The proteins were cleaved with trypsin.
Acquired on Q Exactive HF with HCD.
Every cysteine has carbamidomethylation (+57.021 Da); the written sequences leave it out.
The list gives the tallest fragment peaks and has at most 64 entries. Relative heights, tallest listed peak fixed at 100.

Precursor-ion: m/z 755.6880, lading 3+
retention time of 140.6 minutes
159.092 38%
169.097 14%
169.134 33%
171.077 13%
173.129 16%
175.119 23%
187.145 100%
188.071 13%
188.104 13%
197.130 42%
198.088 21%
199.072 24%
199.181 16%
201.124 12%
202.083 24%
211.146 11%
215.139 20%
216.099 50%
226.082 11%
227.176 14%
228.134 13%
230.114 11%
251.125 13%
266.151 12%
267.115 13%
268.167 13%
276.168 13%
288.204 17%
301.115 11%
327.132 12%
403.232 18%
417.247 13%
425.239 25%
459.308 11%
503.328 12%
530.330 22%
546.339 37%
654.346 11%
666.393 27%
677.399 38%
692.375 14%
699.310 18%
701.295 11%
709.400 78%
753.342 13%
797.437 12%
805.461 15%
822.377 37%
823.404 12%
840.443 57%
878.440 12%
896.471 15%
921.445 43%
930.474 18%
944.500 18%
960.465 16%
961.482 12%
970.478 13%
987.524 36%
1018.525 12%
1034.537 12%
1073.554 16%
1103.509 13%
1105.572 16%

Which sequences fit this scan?
NTEPVLDSDGSYFMYSK(carb)LR
How sure: strong
Next best: none

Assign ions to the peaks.
709.400 -> y5, 840.443 -> y6, 216.099 -> b2, 546.339 -> y4, 987.524 -> y7, 425.239 -> internal PVLD, 199.072 -> b2-NH3, 175.119 -> y1, 198.088 -> b2-H2O, 288.204 -> y2, 692.375 -> y5-NH3, 970.478 -> y7-NH3, 188.104 -> a2, 823.404 -> y6-NH3, 327.132 -> b3-H2O, 654.346 -> b6, 459.308 -> y3

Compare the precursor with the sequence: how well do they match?
Calculated m/z 755.6879 implies an error of +0.1 ppm.

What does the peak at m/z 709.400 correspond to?
The identity of the m/z 709.400 peak is y5: the last 5 residues (YSKLR), charge 1+.

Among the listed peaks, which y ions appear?
y1, y2, y3, y4, y5, y6 and y7.